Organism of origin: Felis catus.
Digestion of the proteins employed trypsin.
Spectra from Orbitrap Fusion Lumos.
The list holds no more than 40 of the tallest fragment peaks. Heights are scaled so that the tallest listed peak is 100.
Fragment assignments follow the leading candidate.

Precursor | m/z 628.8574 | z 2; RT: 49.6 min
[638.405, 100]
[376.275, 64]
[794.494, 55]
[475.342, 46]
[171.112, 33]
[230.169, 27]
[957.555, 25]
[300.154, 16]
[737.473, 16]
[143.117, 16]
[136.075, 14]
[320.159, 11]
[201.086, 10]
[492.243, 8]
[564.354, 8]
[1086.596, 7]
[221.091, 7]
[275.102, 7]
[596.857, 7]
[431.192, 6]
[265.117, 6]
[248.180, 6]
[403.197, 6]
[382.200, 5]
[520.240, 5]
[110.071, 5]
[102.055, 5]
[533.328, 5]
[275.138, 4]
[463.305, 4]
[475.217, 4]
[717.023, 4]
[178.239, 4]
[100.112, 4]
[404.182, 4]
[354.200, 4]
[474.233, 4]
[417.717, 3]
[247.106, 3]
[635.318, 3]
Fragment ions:
y(1) +K[+229.1629]	376.275
y(2) +V	475.342
y(3) +Y	638.405
y(4) +V	737.473
y(5) +G	794.494
y(6) +Y	957.555
y(7) +E	1086.596
b(2) +VA	171.112
b(3) +E	300.154
b(5) +YG	520.240
a(2)	143.117
a(5)	492.243
internal-AE	201.086
internal-YG	221.091
internal-YGV	320.159
immonium E	102.055
immonium Y	136.075
cleaved tag	230.169
Match: VAEYGVYVK[+229.1629] (prob. 0.99)
Modifications: a TMT 6/10/11-plex tag on K9; Elemental formula: C57[13C]4H94N11[15N]O16; Theoretical neutral mass: 1255.7015 Da; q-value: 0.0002; Precursor neutral mass: 1255.700 Da; Order not fixed by the main ion series: V1-A2